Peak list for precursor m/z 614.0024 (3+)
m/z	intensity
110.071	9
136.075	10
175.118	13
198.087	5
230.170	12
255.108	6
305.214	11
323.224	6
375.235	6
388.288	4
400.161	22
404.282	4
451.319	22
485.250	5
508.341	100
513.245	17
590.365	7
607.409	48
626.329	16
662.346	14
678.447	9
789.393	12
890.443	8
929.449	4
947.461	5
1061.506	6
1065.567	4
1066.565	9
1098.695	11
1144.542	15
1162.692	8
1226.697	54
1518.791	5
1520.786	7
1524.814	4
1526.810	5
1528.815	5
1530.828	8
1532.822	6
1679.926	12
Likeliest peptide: FDHILYTGNTAVGK[TMTpro] (confident, 99%)
Formula: C78[13C]7H131N19[15N]2O24; Calculated mass: 1838.9851 Da; Mass error: +0.1 ppm; Bonds covered: 11 of 13; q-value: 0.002
Labelled peaks: immonium H = 110.071; immonium Y = 136.075; tag ion = 305.214; b3 = 400.161; y1 = 451.319; a4 = 485.250; y2 = 508.341; b4 = 513.245; y3 = 607.409; b5 = 626.329; y4 = 678.447; b6 = 789.393; b7 = 890.443; b8-H2O = 929.449; b8 = 947.461; b9 = 1061.506; b10-H2O = 1144.542

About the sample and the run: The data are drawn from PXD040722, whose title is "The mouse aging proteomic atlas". Material from Mus musculus was analysed. Recorded for this sample: strain: C57BL/6J; genotype: wild type; mixed in run: ages 6, 15, 24 and 30 months. The protein sample was treated with trypsin for digestion. Instrument = Orbitrap Fusion Lumos.